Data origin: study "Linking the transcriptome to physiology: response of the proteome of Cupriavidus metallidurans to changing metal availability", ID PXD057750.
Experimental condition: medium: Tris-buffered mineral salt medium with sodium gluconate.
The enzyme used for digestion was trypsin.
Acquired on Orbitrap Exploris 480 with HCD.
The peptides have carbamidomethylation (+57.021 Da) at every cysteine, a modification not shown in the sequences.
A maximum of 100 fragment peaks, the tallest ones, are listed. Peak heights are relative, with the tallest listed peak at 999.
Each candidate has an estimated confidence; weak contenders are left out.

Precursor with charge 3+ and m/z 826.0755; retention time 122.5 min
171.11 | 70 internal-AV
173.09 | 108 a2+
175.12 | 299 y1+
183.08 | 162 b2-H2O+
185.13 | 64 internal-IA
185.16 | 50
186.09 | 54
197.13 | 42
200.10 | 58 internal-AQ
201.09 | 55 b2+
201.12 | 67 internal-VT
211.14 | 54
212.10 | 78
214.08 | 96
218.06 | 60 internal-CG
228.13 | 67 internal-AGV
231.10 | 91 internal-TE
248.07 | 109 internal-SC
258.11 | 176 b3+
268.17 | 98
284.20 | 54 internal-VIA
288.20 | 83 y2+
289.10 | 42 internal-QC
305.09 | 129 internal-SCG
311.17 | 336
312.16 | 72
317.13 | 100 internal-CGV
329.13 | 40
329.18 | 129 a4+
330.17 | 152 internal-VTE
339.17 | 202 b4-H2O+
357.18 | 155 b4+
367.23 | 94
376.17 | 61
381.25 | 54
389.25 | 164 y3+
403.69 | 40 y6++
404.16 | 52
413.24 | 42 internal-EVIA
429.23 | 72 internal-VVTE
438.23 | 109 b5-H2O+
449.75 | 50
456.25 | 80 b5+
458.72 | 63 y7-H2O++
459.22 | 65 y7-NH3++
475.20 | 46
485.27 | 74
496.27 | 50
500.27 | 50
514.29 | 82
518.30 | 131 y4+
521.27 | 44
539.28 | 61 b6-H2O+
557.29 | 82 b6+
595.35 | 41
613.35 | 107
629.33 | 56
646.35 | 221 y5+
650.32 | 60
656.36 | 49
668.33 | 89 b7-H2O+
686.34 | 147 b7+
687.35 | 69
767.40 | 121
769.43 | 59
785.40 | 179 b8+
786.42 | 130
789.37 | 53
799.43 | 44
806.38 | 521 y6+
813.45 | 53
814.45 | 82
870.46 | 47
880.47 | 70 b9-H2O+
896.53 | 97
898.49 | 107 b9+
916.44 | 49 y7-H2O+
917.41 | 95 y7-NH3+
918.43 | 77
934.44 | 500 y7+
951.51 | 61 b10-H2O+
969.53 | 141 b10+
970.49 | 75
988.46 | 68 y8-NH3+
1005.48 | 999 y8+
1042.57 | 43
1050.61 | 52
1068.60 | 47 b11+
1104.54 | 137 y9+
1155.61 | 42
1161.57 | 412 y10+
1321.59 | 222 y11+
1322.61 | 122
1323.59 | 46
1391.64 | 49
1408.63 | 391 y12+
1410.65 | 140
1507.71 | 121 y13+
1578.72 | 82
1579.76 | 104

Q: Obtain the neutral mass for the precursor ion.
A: 2475.205 Da, which is the difference m/z − 1.00728 multiplied by 3.

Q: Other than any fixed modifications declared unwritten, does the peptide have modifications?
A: Nope.

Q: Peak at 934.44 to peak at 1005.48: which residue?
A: A gap of 71.04 fits alanine (A), residue mass 71.04.

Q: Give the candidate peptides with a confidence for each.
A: EAGVVTEVIAVSCGVAQCQETLR [confident]

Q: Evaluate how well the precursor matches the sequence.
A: The deviation from the calculated m/z of 826.0772 is -2.1 ppm.